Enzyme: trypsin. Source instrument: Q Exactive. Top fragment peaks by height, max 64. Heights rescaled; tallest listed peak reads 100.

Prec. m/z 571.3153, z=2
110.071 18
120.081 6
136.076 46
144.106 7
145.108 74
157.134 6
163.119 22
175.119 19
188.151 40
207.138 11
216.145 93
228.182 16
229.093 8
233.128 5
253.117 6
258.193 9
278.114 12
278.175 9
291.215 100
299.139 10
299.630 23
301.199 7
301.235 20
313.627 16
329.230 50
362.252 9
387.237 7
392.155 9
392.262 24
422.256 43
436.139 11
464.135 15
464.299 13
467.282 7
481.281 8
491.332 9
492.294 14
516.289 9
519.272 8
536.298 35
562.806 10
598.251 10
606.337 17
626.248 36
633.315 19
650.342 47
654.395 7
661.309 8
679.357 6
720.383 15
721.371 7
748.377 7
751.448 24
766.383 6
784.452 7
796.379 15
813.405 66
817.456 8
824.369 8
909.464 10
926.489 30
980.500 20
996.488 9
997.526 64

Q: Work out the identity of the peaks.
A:
m/z 291.215: y1
m/z 422.256: y2
m/z 536.298: y3
m/z 650.342: y4
m/z 813.405: y5
m/z 926.489: y6
m/z 216.145: b1
m/z 329.230: b2
m/z 492.294: b3
m/z 606.337: b4
m/z 720.383: b5
m/z 519.272: y3-NH3
m/z 633.315: y4-NH3
m/z 796.379: y5-NH3
m/z 909.464: y6-NH3
m/z 188.151: a1
m/z 301.235: a2
m/z 464.299: a3
m/z 562.806: precursor-NH3^2
m/z 229.093: int. NN
m/z 278.114: int. YN
m/z 392.155: int. YNN
m/z 136.076: imm(Y)
m/z 145.108: tag ion

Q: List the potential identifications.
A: (+144.10)-AIYNNMK(+144.10)
Confidence: confident, 99%